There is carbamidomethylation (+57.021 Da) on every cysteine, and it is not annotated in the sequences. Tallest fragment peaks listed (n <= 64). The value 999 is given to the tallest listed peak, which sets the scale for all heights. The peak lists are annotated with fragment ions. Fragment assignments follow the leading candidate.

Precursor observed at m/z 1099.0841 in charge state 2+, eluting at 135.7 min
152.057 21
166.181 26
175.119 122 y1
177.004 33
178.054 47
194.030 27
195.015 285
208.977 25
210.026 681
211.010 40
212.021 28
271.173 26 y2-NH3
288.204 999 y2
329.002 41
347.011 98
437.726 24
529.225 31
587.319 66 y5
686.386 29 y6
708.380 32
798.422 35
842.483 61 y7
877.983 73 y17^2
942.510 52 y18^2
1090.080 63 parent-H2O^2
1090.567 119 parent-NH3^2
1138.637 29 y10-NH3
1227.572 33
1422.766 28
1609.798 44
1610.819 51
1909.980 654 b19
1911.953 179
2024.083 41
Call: IAEEAGAVAVMALERVPSDIR - 0.90
Theoretical neutral mass: 2196.1573 Da; Precursor mass error: -1.6 ppm; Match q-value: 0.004; Source protein: Pyridoxal 5'-phosphate synthase subunit PdxS (pdxS, P60797); Location: 34-54; Precursor neutral mass: 2196.154 Da; Stretches of unproven order: I1-E3, A5-E14, P17-D19

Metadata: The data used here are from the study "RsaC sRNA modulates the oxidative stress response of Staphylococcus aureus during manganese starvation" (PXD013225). The sample is from Staphylococcus aureus. Conditions of this sample: material: cytoplasmic proteins; method: label-free nanoLC-MS/MS. Digestion enzyme: trypsin.